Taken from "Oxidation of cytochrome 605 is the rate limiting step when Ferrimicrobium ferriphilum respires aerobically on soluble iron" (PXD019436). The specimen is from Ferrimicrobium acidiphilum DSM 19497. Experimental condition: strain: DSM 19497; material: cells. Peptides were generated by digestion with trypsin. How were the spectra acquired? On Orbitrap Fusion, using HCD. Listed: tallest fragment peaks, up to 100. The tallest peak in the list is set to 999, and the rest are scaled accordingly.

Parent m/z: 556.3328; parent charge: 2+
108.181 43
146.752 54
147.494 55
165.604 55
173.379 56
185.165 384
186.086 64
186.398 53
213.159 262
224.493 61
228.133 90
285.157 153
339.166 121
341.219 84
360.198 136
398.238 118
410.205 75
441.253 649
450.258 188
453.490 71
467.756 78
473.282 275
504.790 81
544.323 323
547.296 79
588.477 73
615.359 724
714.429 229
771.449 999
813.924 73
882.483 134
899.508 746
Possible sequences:
1) LVQGVAALNAR (0.99)
Error: +0.1 ppm | Matched intensity: 75% | Bond coverage: 7 of 10 | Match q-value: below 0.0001 | Protein match: DUF6760 domain-containing protein (FEAC_09150, A0A0D8FVA6) | Position in protein: 38-48 | Species: Ferrimicrobium acidiphilum | Precursor neutral mass: 1110.651 Da
Peak assignments:
185.165,a2
186.086,internal-QG
213.159,b2
228.133,internal-VQ
285.157,internal-VQG
341.219,b3
360.198,y3
398.238,b4
450.258,y9^2+
473.282,y4
544.323,y5
615.359,y6
714.429,y7
771.449,y8
882.483,y9-NH3
899.508,y9